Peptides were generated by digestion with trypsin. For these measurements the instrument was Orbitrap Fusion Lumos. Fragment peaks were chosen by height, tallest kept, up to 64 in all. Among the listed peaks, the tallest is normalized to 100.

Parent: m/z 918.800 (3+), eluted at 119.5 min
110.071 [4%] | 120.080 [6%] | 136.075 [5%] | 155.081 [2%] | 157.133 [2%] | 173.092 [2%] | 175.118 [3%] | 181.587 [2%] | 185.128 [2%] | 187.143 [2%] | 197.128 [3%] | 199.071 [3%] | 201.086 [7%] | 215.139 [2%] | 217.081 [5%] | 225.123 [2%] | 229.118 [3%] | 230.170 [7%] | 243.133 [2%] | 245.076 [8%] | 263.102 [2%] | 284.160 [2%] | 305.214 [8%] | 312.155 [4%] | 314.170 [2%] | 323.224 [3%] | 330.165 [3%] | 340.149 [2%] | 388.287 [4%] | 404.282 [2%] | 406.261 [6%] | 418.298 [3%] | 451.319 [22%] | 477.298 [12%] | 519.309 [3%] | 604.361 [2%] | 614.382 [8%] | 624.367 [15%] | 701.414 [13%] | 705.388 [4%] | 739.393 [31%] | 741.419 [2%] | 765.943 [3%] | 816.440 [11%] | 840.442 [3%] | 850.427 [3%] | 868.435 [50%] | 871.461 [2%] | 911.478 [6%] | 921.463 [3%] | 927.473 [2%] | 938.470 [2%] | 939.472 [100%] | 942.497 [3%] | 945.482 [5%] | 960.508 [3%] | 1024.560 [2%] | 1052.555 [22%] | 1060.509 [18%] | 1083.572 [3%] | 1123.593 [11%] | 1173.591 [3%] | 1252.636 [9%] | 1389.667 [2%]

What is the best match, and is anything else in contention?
{"(tmtpro)-TAFDEAIAELDTLN(deam)EDSYK(tmtpro)": "99%"}

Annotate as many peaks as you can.
120.080 [immonium F], 136.075 [immonium Y], 157.133 [int(AI-CO)], 173.092 [int(EA-CO)], 185.128 [int(AI)], 187.143 [int(TL-CO)], 197.128 [int(TL-H2O)], 199.071 [int(DT-H2O)], 201.086 [int(EA)], 215.139 [int(TL)], 217.081 [int(DT)], 225.123 [int(EL-H2O)], 229.118 [int(LD)], 243.133 [int(EL)], 245.076 [int(DE)], 263.102 [int(FD)], 305.214 [whole tag], 312.155 [int(LDT-H2O)], 314.170 [int(EAI)], 330.165 [int(LDT)], 406.261 [b1], 451.319 [y1], 477.298 [b2], 614.382 [y2], 624.367 [b3], 701.414 [y3], 739.393 [b4], 816.440 [y4], 840.442 [a5], 850.427 [b5-H2O], 868.435 [b5], 911.478 [a6], 921.463 [b6-H2O], 927.473 [y5-H2O], 939.472 [b6], 945.482 [y5], 1024.560 [a7], 1052.555 [b7], 1060.509 [y6], 1123.593 [b8], 1173.591 [y7], 1252.636 [b9], 1389.667 [y9]

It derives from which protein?
14-3-3 protein theta (Ywhaq, P68254), residues 194 to 212.

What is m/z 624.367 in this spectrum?
The annotation at m/z 624.367 is b3, which stands for the first 3 residues (TAF), charge 1+.

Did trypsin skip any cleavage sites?
No missed cleavages.